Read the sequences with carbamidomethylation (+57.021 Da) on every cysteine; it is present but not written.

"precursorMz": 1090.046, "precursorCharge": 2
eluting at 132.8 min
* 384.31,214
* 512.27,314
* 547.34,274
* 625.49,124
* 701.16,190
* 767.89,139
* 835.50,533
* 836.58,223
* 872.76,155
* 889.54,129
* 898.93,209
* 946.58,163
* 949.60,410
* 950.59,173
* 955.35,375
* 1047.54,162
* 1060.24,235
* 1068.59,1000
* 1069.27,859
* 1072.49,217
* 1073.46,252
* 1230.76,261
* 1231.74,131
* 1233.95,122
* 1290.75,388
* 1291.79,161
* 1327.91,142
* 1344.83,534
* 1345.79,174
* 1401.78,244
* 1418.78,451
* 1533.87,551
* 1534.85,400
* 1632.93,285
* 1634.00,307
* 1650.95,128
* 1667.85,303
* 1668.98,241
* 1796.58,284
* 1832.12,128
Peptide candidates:
1) (carb)-NILYVDQGFHNPLLYSDK | leaning
Matched peaks: b3 384.31 | y4 512.27 | b4 547.34 | y5 625.49 | y12-H2O(2+) 701.16 | y7 835.50 | y7 M+1 836.58 | b7 889.54 | y15(2+) 898.93 | b8 946.58 | y8 949.60 | y8 M+1 950.59 | y16(2+) 955.35 | b10 1230.76 | b10 M+1 1231.74 | y11 1290.75 | y11 M+1 1291.79 | b11 1344.83 | b11 M+1 1345.79 | y12-NH3 1401.78 | y12 1418.78 | y13 1533.87 | y13 M+1 1534.85 | y14 1632.93 | y14 M+1 1634.00 | b14-NH3 1650.95 | b14 1667.85 | b14 M+1 1668.98

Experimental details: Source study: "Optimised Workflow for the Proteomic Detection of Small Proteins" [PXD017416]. The sample material stems from Bacillus subtilis subsp. subtilis str. 168. Recorded for this sample: strain: 168 trp+; material: cells; extract: Lys-C digest; method: LTQ Orbitrap Elite, CID. Method used for fragmentation: CID. Fragment masses are of low resolution, good to about 0.5 m/z.